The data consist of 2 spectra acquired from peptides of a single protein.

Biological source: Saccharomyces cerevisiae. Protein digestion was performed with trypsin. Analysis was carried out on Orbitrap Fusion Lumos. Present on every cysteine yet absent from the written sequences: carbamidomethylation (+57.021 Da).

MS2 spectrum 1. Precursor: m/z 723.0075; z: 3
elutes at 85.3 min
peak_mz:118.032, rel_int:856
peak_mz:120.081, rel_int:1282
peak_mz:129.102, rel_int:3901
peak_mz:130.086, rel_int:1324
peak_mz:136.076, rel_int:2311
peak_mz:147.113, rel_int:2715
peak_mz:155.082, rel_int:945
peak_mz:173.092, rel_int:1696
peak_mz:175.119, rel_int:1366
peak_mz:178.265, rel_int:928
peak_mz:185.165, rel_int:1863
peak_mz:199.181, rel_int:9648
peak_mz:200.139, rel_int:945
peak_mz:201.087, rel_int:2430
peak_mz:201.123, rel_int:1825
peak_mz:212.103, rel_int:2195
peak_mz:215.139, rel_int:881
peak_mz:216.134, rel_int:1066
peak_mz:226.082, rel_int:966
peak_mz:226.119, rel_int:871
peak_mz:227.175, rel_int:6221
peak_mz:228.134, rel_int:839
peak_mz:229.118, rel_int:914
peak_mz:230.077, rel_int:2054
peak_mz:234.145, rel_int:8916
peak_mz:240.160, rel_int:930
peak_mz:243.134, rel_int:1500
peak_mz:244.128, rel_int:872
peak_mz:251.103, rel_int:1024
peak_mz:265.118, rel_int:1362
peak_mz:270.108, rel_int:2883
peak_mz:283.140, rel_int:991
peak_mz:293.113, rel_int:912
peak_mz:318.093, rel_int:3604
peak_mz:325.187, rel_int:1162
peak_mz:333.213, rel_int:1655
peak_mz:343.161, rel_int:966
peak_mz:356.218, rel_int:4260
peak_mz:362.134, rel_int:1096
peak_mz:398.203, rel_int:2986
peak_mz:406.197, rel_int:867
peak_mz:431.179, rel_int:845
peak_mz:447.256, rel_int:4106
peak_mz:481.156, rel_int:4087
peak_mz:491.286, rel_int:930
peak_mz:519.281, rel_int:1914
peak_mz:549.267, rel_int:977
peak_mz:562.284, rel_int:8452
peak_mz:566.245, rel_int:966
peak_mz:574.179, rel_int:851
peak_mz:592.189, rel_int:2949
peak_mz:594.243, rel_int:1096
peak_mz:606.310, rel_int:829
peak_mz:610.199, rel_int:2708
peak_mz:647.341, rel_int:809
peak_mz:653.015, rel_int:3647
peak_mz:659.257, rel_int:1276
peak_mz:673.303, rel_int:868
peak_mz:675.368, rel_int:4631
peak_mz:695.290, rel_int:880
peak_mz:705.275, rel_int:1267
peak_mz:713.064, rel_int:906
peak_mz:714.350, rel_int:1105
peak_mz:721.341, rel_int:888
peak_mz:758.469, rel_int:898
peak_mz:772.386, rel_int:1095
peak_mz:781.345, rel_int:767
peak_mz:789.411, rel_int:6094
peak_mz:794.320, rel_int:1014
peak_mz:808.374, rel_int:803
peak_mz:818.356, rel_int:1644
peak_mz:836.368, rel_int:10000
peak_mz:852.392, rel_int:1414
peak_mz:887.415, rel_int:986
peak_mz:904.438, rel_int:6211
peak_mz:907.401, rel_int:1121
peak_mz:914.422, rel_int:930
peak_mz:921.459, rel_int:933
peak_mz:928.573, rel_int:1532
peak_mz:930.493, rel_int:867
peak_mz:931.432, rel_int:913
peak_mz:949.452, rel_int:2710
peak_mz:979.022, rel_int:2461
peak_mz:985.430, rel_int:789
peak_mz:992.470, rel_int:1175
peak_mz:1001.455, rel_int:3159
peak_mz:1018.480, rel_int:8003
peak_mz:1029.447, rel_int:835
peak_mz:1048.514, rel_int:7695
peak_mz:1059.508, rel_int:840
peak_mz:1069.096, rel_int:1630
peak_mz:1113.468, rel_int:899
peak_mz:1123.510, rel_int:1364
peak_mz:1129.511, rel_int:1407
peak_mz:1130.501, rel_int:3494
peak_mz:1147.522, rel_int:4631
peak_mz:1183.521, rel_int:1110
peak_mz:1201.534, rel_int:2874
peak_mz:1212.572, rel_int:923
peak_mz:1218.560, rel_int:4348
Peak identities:
147.113 y1
234.145 y2
333.213 y3
447.256 y4
562.284 y5
675.368 y6
789.411 y7
904.438 y8
1018.480 y9
1147.522 y10
1218.560 y11
781.345 y14++
227.175 b2
356.218 b3
519.281 b4
606.310 b5
721.341 b6
836.368 b7
949.452 b8
129.102 y1-H2O
130.086 y1-NH3
216.134 y2-H2O
772.386 y7-NH3
887.415 y8-NH3
1001.455 y9-NH3
1129.511 y10-H2O
1130.501 y10-NH3
1201.534 y11-NH3
818.356 b7-H2O
931.432 b8-H2O
199.181 a2
491.286 a4
808.374 a7
921.459 a8
173.092 int. AE-CO
200.139 int. NL-CO
201.087 int. AE
201.123 int. DI-CO
215.139 int. LE-CO
228.134 int. NL
229.118 int. DI
230.077 int. ND
243.134 int. LE
251.103 int. YS
265.118 int. EY-CO
293.113 int. EY
318.093 int. SDD
343.161 int. DNL
406.197 int. LEY
431.179 int. SDDI
481.156 int. YSDD
136.076 Y immonium
Peptide: LLEYSDDIAENDNLDNVSK, 0.99

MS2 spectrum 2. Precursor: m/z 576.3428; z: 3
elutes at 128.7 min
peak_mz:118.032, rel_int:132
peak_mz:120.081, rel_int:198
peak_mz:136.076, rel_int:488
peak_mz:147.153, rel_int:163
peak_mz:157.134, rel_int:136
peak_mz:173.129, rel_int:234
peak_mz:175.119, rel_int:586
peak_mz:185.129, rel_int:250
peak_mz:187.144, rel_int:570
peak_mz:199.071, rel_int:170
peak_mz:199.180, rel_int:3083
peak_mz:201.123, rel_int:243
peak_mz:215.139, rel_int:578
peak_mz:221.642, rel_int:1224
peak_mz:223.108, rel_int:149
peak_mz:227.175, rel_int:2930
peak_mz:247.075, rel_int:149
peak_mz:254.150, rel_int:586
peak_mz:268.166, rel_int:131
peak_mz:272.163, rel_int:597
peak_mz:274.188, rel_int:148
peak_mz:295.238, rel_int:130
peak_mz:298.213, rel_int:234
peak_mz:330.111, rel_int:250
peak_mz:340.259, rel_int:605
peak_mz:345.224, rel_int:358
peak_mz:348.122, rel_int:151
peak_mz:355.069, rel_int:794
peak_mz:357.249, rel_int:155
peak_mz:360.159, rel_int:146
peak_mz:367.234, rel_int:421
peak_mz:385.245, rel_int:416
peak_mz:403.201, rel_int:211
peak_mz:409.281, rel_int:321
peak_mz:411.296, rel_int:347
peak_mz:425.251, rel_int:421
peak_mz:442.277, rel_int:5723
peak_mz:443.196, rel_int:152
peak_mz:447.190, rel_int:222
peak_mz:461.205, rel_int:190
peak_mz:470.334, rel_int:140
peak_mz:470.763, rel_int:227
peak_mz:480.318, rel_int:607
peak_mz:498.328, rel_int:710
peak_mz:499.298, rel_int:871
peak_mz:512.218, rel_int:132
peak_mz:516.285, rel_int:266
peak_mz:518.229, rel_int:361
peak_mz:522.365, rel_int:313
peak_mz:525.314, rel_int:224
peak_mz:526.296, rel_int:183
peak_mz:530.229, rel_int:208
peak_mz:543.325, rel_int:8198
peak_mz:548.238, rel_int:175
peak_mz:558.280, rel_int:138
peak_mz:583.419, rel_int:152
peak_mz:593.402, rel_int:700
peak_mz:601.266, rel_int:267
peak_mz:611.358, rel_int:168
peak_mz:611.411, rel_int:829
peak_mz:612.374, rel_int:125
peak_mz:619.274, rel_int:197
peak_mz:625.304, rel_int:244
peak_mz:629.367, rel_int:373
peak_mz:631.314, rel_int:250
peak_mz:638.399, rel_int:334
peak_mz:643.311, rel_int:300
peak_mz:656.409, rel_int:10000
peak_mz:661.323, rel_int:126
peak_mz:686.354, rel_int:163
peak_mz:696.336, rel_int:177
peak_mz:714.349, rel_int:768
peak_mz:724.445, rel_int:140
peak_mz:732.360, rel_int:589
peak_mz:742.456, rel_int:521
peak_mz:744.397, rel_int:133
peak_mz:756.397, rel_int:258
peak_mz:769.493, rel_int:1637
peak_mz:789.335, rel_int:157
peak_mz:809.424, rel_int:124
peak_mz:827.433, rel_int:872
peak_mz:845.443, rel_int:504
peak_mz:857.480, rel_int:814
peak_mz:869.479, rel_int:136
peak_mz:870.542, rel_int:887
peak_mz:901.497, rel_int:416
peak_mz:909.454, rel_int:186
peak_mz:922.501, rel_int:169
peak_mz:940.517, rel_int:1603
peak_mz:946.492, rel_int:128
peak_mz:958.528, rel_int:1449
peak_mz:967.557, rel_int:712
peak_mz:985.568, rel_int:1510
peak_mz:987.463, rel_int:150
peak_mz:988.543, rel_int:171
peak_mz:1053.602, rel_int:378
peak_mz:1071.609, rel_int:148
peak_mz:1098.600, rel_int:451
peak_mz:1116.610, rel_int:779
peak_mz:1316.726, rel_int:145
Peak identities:
175.119 y1
274.188 y2
345.224 y3
442.277 y4
221.642 y4++
543.325 y5
272.163 y5++
656.409 y6
769.493 y7
870.542 y8
985.568 y9
1116.610 y10
1316.726 y12
227.175 b2
340.259 b3
411.296 b4
498.328 b5
611.411 b6
742.456 b7
857.480 b8
958.528 b9
1071.609 b10
425.251 y4-NH3
525.314 y5-H2O
526.296 y5-NH3
638.399 y6-H2O
967.557 y9-H2O
1098.600 y10-H2O
480.318 b5-H2O
593.402 b6-H2O
724.445 b7-H2O
940.517 b9-H2O
1053.602 b10-H2O
199.180 a2
470.334 a5
583.419 a6
157.134 int. IA-CO
173.129 int. SL-CO
185.129 int. IA
187.144 int. TL-CO
201.123 int. SL
215.139 int. TL
247.075 int. MD
268.166 int. PAV
298.213 int. LIA
330.111 int. MDT-H2O
348.122 int. MDT
360.159 int. LMD
385.245 int. LIAS
403.201 int. ASLM
447.190 int. SLMD
461.205 int. LMDT
Peptide: ILIASLMDTLITPAVR, 0.99

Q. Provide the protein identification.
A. Condensin complex subunit 3 (YCG1, Q06680).

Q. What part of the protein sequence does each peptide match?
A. ILIASLMDTLITPAVR (597-612), LLEYSDDIAENDNLDNVSK (872-890).

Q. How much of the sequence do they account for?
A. The coverage comes to 35 of 1035 residues, or 3%.